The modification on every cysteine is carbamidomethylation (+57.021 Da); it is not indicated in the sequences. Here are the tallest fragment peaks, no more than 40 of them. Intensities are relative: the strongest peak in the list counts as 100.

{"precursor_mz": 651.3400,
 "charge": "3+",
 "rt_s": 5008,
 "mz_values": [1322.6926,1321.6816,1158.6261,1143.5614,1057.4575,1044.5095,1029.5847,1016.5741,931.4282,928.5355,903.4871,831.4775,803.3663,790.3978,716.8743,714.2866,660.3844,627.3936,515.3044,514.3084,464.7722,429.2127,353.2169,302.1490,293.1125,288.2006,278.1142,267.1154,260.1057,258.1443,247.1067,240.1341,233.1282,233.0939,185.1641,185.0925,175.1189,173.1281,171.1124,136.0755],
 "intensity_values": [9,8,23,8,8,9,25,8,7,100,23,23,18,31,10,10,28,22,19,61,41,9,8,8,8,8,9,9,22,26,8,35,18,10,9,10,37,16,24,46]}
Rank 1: LGSLMQYETPGFLPNKR selected as M+1 - medium / LGSLMQ(+0.98)YETPGFLPNKR - very low
A deamidated peptide is hard to tell from a heavier isotope of the unmodified one.
From protein: Tetratricopeptide repeat protein 13 (TTC13, Q8NBP0)
Position in protein: 510-526
Species: Homo sapiens
Measured neutral mass: 1950.998 Da (M+1 peak)
Peaks accounted for for the leading candidate: 175.1189 y(1), 514.3084 y(4), 627.3936 y(5), 831.4775 y(7), 928.5355 y(8), 464.7722 y(8)++, 1029.5847 y(9), 1158.6261 y(10), 1321.6816 y(11), 171.1124 b(2), 258.1443 b(3), 240.1341 b(3)-H2O, 353.2169 b(4)-H2O, 260.1057 internal MQ, 293.1125 internal YE, 302.1490 internal PGF, 136.0755 imm. Y, 1322.6926 y(11) 13C

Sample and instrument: The sample analysed here came from Homo sapiens. Experimental condition: material: cultured cells; fraction: HILIC fraction 13. Protease: trypsin. Fragmentation was carried out by HCD.